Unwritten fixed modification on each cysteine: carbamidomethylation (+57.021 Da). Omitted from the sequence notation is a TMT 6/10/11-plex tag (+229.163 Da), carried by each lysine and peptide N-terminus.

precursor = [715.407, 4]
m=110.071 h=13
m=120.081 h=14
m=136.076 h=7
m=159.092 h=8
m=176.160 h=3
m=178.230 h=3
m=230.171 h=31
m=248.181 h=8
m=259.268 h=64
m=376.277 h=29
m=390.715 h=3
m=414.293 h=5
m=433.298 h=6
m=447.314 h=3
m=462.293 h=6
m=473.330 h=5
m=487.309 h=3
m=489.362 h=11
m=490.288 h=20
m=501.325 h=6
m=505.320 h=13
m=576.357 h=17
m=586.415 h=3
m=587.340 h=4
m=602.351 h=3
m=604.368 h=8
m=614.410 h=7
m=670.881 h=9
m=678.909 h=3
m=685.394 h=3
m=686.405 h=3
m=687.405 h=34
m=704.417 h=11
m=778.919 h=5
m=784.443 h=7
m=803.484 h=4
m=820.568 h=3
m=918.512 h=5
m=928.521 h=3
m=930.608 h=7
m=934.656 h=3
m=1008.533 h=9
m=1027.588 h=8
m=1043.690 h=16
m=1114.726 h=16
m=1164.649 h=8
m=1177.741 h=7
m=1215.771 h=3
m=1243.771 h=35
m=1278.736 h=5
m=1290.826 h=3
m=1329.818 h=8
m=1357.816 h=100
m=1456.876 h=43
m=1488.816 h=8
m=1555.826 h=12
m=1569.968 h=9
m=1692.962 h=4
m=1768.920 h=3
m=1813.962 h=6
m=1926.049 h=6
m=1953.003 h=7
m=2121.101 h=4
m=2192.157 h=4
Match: KLTELAENVLQGWDVQAEK, probability 90%
PTMs: only the fixed ones
Formula: C120[13C]12H215N28[15N]3O38
Share of listed intensity explained: 50%
Backbone bonds with an ion: 13 of 18
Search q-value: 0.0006
From protein: Spore coat protein I (cotI, O34656)
Location: 29-47
Organism: Bacillus subtilis
Neutral mass: 2857.599 Da
Order not shown by the fragments: K1-E4, Q11-W13
Interpreted peaks:
m=110.071 h=13 unknown
m=120.081 h=14 unknown
m=136.076 h=7 unknown
m=159.092 h=8 immonium W
m=176.160 h=3 unknown
m=178.230 h=3 unknown
m=230.171 h=31 cleaved tag
m=248.181 h=8 unknown
m=259.268 h=64 unknown
m=376.277 h=29 y1
m=390.715 h=3 unknown
m=414.293 h=5 unknown
m=433.298 h=6 unknown
m=447.314 h=3 unknown
m=462.293 h=6 unknown
m=473.330 h=5 unknown
m=487.309 h=3 y2-H2O
m=489.362 h=11 unknown
m=490.288 h=20 unknown
m=501.325 h=6 unknown
m=505.320 h=13 y2
m=576.357 h=17 y3
m=586.415 h=3 unknown
m=587.340 h=4 unknown
m=602.351 h=3 unknown
m=604.368 h=8 unknown
m=614.410 h=7 unknown
m=670.881 h=9 unknown
m=678.909 h=3 unknown
m=685.394 h=3 unknown
m=686.405 h=3 y4-H2O
m=687.405 h=34 unknown
m=704.417 h=11 y4
m=778.919 h=5 unknown
m=784.443 h=7 unknown
m=803.484 h=4 y5
m=820.568 h=3 unknown
m=918.512 h=5 y6
m=928.521 h=3 unknown
m=930.608 h=7 b4
m=934.656 h=3 unknown
m=1008.533 h=9 unknown
m=1027.588 h=8 unknown
m=1043.690 h=16 b5
m=1114.726 h=16 b6
m=1164.649 h=8 unknown
m=1177.741 h=7 unknown
m=1215.771 h=3 a7
m=1243.771 h=35 b7
m=1278.736 h=5 unknown
m=1290.826 h=3 unknown
m=1329.818 h=8 a8
m=1357.816 h=100 b8
m=1456.876 h=43 b9
m=1488.816 h=8 unknown
m=1555.826 h=12 unknown
m=1569.968 h=9 b10
m=1692.962 h=4 unknown
m=1768.920 h=3 unknown
m=1813.962 h=6 unknown
m=1926.049 h=6 unknown
m=1953.003 h=7 unknown
m=2121.101 h=4 unknown
m=2192.157 h=4 unknown

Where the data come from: Source species: Bacillus subtilis PY79. The sample: strain: PY79; material: mature spores; extract: high pH reversed-phase peptide fraction; fraction: 5. The peptides come from proteins digested with trypsin. The instrument was Orbitrap Fusion.